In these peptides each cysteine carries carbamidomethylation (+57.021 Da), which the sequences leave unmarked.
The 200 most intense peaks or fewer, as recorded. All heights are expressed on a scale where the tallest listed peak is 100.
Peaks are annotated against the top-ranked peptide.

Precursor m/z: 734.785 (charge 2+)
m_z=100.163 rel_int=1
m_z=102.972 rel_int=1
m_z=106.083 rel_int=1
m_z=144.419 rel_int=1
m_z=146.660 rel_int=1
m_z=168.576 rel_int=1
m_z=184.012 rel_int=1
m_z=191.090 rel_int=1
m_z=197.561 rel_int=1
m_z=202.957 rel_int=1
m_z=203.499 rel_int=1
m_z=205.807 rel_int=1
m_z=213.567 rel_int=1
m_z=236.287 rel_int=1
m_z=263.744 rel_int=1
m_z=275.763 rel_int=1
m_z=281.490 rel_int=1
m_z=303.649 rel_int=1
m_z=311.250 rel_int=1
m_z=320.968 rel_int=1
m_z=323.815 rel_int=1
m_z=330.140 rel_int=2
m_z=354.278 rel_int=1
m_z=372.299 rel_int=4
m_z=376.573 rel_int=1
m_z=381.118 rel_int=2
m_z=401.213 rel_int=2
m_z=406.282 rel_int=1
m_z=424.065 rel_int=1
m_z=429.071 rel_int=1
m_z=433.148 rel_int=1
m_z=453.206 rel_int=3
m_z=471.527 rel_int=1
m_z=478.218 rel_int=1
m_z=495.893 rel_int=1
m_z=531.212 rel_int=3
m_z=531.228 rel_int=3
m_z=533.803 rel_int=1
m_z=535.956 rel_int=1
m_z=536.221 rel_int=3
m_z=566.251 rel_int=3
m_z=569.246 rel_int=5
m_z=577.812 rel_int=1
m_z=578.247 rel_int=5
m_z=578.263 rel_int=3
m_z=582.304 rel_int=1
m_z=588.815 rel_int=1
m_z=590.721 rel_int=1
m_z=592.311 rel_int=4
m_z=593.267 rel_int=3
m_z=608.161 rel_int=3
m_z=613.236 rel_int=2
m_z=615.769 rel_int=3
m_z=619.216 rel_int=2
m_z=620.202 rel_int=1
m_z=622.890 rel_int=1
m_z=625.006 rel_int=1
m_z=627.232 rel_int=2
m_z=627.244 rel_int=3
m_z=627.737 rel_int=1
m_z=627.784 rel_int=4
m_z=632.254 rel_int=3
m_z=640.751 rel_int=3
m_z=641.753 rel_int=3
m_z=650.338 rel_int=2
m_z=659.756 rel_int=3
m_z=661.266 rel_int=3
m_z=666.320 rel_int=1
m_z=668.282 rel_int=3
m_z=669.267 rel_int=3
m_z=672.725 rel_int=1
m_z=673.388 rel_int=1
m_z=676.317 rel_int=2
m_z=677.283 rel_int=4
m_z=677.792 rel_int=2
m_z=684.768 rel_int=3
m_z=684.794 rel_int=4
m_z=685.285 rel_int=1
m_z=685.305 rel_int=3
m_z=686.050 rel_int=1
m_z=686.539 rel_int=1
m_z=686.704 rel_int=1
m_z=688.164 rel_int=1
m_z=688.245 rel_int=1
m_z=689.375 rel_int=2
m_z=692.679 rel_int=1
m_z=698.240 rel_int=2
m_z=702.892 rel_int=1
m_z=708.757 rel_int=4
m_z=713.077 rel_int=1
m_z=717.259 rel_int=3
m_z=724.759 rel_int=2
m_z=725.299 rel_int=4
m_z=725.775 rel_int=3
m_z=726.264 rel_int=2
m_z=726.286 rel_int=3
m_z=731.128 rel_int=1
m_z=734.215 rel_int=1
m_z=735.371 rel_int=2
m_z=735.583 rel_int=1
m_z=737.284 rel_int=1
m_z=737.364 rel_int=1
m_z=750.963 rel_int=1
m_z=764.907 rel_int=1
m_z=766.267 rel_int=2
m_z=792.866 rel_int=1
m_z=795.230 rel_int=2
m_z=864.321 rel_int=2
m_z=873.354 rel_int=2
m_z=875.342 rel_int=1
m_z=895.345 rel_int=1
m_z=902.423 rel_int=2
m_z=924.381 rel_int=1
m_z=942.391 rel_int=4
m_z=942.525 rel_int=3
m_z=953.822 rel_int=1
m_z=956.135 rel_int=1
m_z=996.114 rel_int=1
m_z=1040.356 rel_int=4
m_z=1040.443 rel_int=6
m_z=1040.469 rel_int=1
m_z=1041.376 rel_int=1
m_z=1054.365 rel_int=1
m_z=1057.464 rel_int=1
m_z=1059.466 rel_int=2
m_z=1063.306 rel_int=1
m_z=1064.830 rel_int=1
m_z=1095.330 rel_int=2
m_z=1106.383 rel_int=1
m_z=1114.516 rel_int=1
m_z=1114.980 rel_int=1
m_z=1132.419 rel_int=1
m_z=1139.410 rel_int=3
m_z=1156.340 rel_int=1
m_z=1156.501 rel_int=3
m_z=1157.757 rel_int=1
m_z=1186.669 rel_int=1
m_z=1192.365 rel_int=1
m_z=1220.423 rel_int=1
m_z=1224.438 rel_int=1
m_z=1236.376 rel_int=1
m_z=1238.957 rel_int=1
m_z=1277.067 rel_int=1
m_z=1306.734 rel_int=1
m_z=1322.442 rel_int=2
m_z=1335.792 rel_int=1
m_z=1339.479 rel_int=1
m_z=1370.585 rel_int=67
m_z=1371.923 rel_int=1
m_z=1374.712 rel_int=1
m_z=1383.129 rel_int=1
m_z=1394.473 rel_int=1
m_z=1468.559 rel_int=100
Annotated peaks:
mz,ion
478.218,y4
873.354,y7
1040.356,y8
1139.410,y9
627.232,y10²⁺
330.140,b3
1106.383,b9
1322.442,b11
942.391,y8-H3PO4
578.247,y10-H3PO4²⁺
725.775,precursor-H2O²⁺
726.264,precursor-NH3²⁺
627.737,y10²⁺ iso1
Shortlist:
1. TNNVS[Phospho]EHEDTDK: 85%
Mods: phosphorylation on S5
Theoretical neutral mass: 1467.5515 Da
Explained intensity: 8%
Bond coverage: 7 of 11
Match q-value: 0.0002
Protein match: Coatomer subunit beta (COPB1, P53618)
Observed mass: 1467.555 Da
Order not shown by the fragments: T1-N2, E6-E8, T10-D11

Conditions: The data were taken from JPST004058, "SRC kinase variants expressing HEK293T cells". The sample analysed here came from Homo sapiens. Experimental condition: strain: HEK293T; material: cell lysate; extract: TiO2 phosphopeptide enrichment. The protease used was trypsin.